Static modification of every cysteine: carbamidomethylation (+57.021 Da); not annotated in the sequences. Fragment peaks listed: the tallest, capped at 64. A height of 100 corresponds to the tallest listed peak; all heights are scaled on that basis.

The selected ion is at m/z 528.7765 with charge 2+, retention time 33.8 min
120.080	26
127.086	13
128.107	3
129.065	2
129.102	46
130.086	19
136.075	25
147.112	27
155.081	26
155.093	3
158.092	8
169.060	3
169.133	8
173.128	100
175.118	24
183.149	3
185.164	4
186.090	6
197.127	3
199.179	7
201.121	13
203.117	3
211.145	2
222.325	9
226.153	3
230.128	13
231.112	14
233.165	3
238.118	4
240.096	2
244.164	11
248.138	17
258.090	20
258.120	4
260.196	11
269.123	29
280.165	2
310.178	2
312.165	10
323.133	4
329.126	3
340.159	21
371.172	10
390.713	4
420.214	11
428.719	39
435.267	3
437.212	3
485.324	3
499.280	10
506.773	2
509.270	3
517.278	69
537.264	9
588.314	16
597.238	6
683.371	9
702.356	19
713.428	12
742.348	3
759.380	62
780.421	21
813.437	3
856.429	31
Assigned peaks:
PG-CO internal: 127.086
y1-H2O: 129.102
y1-NH3: 130.086
y1: 147.112
PG internal: 155.081
a2: 173.128
LP-CO internal: 183.149
b2: 201.121
LP internal: 211.145
PC internal: 258.090
y2: 260.196
PGN internal: 269.123
b3-H2O: 280.165
APC internal: 329.126
PGNA internal: 340.159
PCL internal: 371.172
y8^2: 428.719
PGNAP internal: 437.212
y4: 517.278
y5: 588.314
PGNAPC internal: 597.238
y6: 702.356
y7-NH3: 742.348
y7: 759.380
y8: 856.429
Proposed peptide: SLPGNAPCLK, confident, 99%
Elemental formula: C45H77N13O14S | Monoisotopic mass: 1055.5434 Da | Error: -4.7 ppm | Matched intensity: 66% | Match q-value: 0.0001 | Source protein: AMP deaminase 2 (Ampd2, Q9DBT5) | Residues: 45-54 | Protein's organism: Mus musculus | Neutral mass: 1055.538 Da | Stretches of unproven order: S1-L2, P7-C8

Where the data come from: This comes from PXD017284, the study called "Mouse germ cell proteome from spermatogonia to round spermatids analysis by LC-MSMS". The sample originates from Mus musculus. Sample conditions: material: male germ cells; fraction: fraction 3. enzyme=trypsin. The peptide ions were fragmented by HCD; the mass spectrometer was Q Exactive HF.